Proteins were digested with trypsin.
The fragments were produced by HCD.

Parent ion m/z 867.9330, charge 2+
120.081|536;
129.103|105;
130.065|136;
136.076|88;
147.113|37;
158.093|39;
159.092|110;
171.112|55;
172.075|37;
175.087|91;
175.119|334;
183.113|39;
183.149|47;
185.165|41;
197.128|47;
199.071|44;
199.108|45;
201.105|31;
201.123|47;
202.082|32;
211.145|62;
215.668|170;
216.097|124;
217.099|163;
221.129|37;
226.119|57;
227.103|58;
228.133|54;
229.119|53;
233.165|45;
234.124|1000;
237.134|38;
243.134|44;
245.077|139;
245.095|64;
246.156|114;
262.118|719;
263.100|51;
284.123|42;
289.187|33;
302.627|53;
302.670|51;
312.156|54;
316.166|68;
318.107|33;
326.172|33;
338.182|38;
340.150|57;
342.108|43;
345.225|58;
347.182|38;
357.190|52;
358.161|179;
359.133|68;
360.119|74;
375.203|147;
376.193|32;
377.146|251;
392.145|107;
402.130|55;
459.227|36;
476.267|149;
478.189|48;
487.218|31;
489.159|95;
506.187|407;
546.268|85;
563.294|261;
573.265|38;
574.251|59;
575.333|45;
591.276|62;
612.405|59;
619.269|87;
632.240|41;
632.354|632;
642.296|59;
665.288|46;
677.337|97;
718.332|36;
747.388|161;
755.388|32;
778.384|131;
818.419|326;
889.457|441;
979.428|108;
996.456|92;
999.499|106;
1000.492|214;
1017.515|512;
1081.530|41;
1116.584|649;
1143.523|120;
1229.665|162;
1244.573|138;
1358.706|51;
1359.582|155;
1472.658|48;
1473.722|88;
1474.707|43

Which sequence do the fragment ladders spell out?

Neutral mass 1733.851 Da (precursor m/z 867.9330, 2+).

We read the y series from the C-terminus, starting from water plus a proton (19.018):
y1 175.119: +156.101 = R
y2 246.156: +71.037 = A
y3 345.225: +99.069 = V
y4 476.267: +131.042 = M
y5 575.333: +99.066 = V
y6 632.354: +57.021 = G
y7 747.388: +115.034 = D
y8 818.419: +71.031 = A
y9 889.457: +71.038 = A
y10 1017.515: +128.058 = Q
y11 1116.584: +99.069 = V
y12 1229.665: +113.081 = L/I
y13 1358.706: +129.041 = E
Delta mass, final y ion to intact peptide (MH+): 376.15 = unidentified residues

b series | from N-terminus | start H+ (1.007):
b2 262.118: +261.111 = a gap that fits F + N (order open)
b3 377.146: +115.028 = D
b4 506.187: +129.041 = E
b5 619.269: +113.082 = L/I

These singly charged ions give only part of the sequence: <gap 261.111>DELVQAADGVMVAR. L stands for leucine or isoleucine, which have the same mass.

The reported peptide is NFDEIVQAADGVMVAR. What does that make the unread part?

The gap of 261.111 is NF, calculated 261.111.
Peptide mass: 1733.841 Da (calculated).

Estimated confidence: 90%
Identified fragments:
* 175.12 = y1
* 246.16 = y2
* 345.23 = y3
* 476.27 = y4
* 575.33 = y5
* 632.35 = y6
* 747.39 = y7
* 818.42 = y8
* 889.46 = y9
* 1017.52 = y10
* 1116.58 = y11
* 1229.67 = y12
* 1358.71 = y13
* 262.12 = b2
* 377.15 = b3
* 506.19 = b4
* 619.27 = b5
* 158.09 = y1-NH3
* 999.50 = y10-H2O
* 1000.49 = y10-NH3
* 245.10 = b2-NH3
* 359.13 = b3-H2O
* 360.12 = b3-NH3
* 489.16 = b4-NH3
* 234.12 = a2
* 591.28 = a5
* 171.11 = internal VA
* 228.13 = internal VQ
* 243.13 = internal EI
* 245.08 = internal DE
* 340.15 = internal DEI-H2O
* 358.16 = internal DEI
* 392.15 = internal FDE
* 120.08 = imm F
Looks chimeric with: HVQNYLESNPEGLFEDDPLLAAK/3 at m/z 867.09, with y1 147.11, b2 237.13, y3 289.19, y6 612.41, b5 642.30, b6 755.39